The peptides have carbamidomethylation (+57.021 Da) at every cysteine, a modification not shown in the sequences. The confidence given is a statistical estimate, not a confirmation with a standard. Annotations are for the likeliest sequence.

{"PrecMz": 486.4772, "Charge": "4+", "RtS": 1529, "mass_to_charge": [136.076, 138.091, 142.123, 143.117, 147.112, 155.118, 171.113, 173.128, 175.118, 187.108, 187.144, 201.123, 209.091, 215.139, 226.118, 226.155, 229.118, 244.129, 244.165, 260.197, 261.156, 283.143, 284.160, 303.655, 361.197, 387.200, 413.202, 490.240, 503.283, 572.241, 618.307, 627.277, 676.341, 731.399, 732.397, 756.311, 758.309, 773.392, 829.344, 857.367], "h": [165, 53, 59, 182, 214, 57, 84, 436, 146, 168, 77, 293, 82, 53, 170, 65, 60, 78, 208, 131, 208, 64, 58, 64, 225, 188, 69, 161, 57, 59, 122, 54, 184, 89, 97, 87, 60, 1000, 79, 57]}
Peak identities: 143.117 (a2); 147.112 (y1); 171.113 (b2); 244.129 (y2-NH3); 261.156 (y2); 503.283 (y4); 618.307 (y5); 731.399 (y6)
Peptide call: VANDRDQEM[Oxidation]HIDLENK (confidence 90%)
PTMs: oxidation on M9; Chemical formula: C78H127N25O31S; Calculated monoisotopic mass: 1941.8851 Da; Precursor error: -2.8 ppm; Bond coverage: 6 of 15; Source protein: Pre-mRNA-splicing factor CWC22 homolog (CWC22, Q9HCG8)

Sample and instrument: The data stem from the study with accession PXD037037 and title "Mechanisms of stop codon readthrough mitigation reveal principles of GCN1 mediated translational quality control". Species listed for the study: Caenorhabditis elegans and Homo sapiens. The peptides come from proteins digested with trypsin. Peptides were fragmented with HCD and the spectra were recorded on Q Exactive HF.